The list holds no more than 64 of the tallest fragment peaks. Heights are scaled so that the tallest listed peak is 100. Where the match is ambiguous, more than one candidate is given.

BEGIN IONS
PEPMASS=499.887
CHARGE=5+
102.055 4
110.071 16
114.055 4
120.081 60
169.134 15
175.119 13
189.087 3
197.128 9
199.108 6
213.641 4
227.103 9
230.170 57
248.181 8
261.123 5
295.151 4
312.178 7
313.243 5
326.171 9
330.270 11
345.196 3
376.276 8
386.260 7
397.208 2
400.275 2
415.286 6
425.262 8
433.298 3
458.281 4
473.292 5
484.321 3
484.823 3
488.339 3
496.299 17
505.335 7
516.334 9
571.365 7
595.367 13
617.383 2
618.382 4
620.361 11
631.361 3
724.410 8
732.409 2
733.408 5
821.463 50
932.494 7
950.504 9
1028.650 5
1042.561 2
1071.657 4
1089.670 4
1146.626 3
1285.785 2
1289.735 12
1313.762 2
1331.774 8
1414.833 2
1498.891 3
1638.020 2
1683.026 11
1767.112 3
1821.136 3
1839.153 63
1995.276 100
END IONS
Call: [+42.0106]-AFK[+229.1629]DTGK[+229.1629]TPVEPEVAIHR
ID confidence: almost certain
Chemical formula: C107[13C]8H185N27[15N]2O32 | Calculated monoisotopic mass: 2494.3950 Da | Protein match: Small ribosomal subunit protein uS10 (RPS20, P60866) | Species: Homo sapiens | Stretches of unproven order: T5-T8, P9-V10
Peaks accounted for: 175.119 y1, 312.178 y2, 425.262 y3, 496.299 y4, 595.367 y5, 724.410 y6, 821.463 y7, 950.504 y8, 1146.626 y10, 114.055 b1, 261.123 b2, 618.382 b3, 733.408 b4, 295.151 y2-NH3, 932.494 y8-H2O, 1331.774 b8-H2O, 326.171 PVE internal, 397.208 PEVA internal, 516.334 TGK[+229.1629] internal, 617.383 TGK[+229.1629]T internal, 620.361 FK[+229.1629]D internal, 631.361 K[+229.1629]DTG internal, 102.055 imm E, 110.071 imm H, 120.081 imm F, 230.170 tag ion

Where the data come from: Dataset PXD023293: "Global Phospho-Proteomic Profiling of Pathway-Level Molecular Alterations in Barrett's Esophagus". Derived from Homo sapiens. The sample: material: esophageal biopsy; multiplexed: Barrett's esophagus, paired adjacent normal and non-Barrett's control biopsies. The sample was digested using trypsin. Mass spectrometer: Q Exactive HF-X. Note that fragments of known charge are reported as if singly charged.